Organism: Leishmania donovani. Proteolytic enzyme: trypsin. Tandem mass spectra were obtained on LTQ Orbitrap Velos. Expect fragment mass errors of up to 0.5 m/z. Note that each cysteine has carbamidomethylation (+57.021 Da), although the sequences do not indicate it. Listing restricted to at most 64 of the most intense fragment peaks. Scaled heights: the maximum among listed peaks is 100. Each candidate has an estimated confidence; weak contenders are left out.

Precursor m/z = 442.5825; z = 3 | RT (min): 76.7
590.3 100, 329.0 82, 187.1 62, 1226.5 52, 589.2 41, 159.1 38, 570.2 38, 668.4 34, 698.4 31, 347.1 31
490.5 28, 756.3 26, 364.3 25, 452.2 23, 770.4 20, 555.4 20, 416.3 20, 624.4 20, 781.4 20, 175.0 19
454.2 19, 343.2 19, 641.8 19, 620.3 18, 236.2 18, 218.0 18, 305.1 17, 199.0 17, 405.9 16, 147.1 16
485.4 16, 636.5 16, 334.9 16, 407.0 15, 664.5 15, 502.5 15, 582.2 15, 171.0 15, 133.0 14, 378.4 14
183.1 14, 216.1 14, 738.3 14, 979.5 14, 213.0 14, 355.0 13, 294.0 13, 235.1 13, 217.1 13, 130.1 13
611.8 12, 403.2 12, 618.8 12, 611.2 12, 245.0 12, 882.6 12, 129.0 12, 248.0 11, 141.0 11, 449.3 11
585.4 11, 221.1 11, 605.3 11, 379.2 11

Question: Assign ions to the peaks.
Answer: 147.1 is y1; 248.0 is y2; 305.1 is y3; 555.4 is y5; 668.4 is y6; 334.9 is y6(2+); 781.4 is y7; 882.6 is y8; 979.5 is y9; 490.5 is y9(2+); 570.2 is y10(2+); 1226.5 is y11; 187.1 is b2; 347.1 is b3; 590.3 is b11(2+); 129.0 is y1-H2O; 130.1 is y1-NH3; 329.0 is b3-H2O; 159.1 is a2

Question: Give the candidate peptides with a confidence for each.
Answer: VSCPTLILHGTK - 99%

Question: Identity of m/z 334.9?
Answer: Ion: y6(2+). m/z: 334.9. Corresponds to the last 6 residues (ILHGTK), charge 2+.